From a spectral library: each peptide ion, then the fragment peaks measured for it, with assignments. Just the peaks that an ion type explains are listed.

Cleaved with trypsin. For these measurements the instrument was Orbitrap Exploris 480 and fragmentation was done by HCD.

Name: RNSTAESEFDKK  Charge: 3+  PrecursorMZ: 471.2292
[
1) 120.080(26) <F immonium>
2) 129.102(100) <y1-H2O>
3) 130.085(35) <y1-NH3>
4) 147.112(56) <y1>
5) 217.081(24) <internal ES>
6) 221.112(19) <b4-H2O++>
7) 244.129(19) <internal DK>
8) 275.206(49) <y2>
9) 358.180(14) <b3>
10) 390.232(15) <y3>
11) 441.219(29) <b4-H2O>
12) 459.228(48) <b4>
13) 502.270(35) <a5>
14) 530.265(96) <b5>
15) 537.301(32) <y4>
16) 631.312(19) <a6>
17) 659.307(42) <b6>
18) 666.344(12) <y5>
19) 728.328(15) <b7-H2O>
20) 753.374(41) <y6>
21) 864.406(14) <y7-H2O>
22) 882.412(16) <y7>
]
Conf.: 99%

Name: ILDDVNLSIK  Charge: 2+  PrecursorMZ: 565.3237
[
1) 129.102(13) <y1-H2O>
2) 130.085(7) <y1-NH3>
3) 147.112(14) <y1>
4) 173.128(5) <internal LS-CO>
5) 199.180(100) <a2>
6) 201.123(6) <internal LS>
7) 214.117(5) <internal VN>
8) 227.174(23) <b2>
9) 228.133(8) <internal NL>
10) 229.117(4) <internal LD>
11) 231.060(3) <internal DD>
12) 260.196(6) <y2>
13) 329.145(4) <internal DVN>
14) 330.127(8) <internal DDV>
15) 344.143(6) <internal LDD>
16) 347.227(24) <y3>
17) 444.169(15) <internal DDVN>
18) 460.313(10) <y4>
19) 574.358(16) <y5>
20) 673.422(17) <y6>
21) 788.446(22) <y7>
22) 885.468(4) <y8-H2O>
23) 903.473(91) <y8>
24) 1016.557(38) <y9>
]
Conf.: 99%